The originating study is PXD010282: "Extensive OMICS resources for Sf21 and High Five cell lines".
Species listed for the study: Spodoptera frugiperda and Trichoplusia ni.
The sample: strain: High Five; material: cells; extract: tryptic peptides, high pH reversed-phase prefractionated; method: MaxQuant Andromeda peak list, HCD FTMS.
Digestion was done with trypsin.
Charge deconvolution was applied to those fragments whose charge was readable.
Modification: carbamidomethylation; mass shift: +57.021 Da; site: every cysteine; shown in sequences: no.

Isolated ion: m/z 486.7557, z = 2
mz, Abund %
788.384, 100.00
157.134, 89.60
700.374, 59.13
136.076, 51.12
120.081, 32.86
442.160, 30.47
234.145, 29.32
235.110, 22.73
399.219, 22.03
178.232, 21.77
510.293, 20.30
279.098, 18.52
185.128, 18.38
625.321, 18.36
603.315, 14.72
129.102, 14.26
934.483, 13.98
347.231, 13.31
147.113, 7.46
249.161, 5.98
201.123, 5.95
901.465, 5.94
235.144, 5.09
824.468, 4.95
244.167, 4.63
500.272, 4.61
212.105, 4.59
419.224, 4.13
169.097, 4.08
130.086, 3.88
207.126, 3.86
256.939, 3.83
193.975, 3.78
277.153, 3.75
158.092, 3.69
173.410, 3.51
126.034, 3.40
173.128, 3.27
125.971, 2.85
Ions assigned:
147.113 → y1 +K
234.145 → y2 +S
347.231 → y3 +I
510.293 → y4 +Y
625.321 → y5 +D
788.384 → y6 +Y
901.465 → y7 +I
185.128 → b2 +AI
129.102 → y1-H2O
130.086 → y1-NH3
157.134 → a2
173.128 → internal-IS-CO
201.123 → internal-IS
249.161 → internal-IY-CO
277.153 → internal-IY
279.098 → internal-YD
442.160 → internal-YDY
136.076 → immonium Y
Likeliest peptide: AIYDYISK
Confidence: 50%
Other candidates: ALYDYISK (50%)
The I/L forms fit the peaks equally well.
Neutral mass: 971.497 Da